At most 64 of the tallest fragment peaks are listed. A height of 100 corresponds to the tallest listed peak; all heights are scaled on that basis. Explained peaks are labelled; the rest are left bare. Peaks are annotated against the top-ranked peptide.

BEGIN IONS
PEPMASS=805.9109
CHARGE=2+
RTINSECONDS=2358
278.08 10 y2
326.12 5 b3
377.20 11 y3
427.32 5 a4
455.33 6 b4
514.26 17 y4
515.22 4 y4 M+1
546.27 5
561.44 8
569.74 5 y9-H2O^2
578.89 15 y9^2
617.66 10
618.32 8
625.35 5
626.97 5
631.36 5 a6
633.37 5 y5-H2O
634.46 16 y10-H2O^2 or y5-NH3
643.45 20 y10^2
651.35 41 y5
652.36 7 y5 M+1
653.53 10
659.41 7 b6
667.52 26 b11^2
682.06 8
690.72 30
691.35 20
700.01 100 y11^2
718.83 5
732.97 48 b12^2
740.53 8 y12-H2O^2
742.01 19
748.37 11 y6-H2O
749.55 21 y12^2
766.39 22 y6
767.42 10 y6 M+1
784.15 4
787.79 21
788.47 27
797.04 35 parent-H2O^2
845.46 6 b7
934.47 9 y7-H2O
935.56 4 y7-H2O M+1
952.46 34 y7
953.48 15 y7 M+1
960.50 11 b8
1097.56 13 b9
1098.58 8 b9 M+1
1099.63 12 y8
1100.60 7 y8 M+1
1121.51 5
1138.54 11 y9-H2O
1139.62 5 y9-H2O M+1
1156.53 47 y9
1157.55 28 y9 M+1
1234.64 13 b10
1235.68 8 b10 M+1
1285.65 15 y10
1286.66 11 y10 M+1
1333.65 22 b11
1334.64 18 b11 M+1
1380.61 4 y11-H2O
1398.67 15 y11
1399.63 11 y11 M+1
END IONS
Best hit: IVLEGFWDHHVMK
Reliability: 0.99
Modified residues: none | Chemical formula: C76H111N19O18S | Theoretical neutral mass: 1609.8075 Da | Backbone bonds with an ion: 12 of 12 | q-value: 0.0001 | Protein: LysM domain-containing protein (Tb05.45E22.300, Q57Z45) | Protein positions: 247-259 | Order not fixed by the main ion series: none

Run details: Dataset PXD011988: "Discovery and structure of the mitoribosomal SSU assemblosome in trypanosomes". The sample was obtained from Trypanosoma brucei brucei TREU927. Affinity-purified small subunit assembly intermediate of the Trypanosoma brucei mitochondrial ribosome was analysed by LC-MS/MS to inventory mitoribosomal proteins and maturation factors. The inventory supported a cryo-EM structure. No comparison groups are designed. The sample: strain: TREU927; material: affinity-purified mitoribosomal small subunit assembly intermediate. Proteolysis: trypsin. The mass spectrometer was LTQ Orbitrap Elite. Fragment m/z values are accurate only to about 0.5.